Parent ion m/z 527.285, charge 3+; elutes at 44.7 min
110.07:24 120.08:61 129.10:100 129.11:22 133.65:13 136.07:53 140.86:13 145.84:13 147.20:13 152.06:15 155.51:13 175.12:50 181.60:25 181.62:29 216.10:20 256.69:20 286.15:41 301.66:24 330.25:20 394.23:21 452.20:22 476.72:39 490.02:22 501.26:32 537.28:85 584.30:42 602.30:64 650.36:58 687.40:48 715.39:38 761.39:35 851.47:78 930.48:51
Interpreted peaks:
* 175.12 = y1+
* 537.28 = y4+
* 650.36 = y5+
* 501.26 = b4+
* 602.30 = b5+
* 715.39 = b6+
* 930.48 = b8+
* 286.15 = y2-NH3+
* 761.39 = y6-NH3+
* 584.30 = b5-H2O+
* 216.10 = int SQ
* 136.07 = imm Y
ID: RC[+57.0215]LATLSQIAYQR
Confidence: 99%
Mods: carbamidomethylation on C2
Theoretical neutral mass: 1578.8300 Da
Stretches of unproven order: R1-A4, S7-Q8, A10-Q12

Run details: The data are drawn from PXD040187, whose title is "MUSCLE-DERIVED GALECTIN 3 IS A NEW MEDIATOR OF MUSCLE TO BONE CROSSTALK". Species: Mus musculus. Cell proteins acetone-precipitated, dissolved in urea, trypsin-digested, reduced with DTT, alkylated with IAA, C18 cleanup; C18 Hypersil Gold 90 min gradient; Q Exactive DDA top7, CID with ion-trap fragment spectra; spectral counting. Digestion was done with trypsin. Tandem mass spectra were obtained on Q Exactive.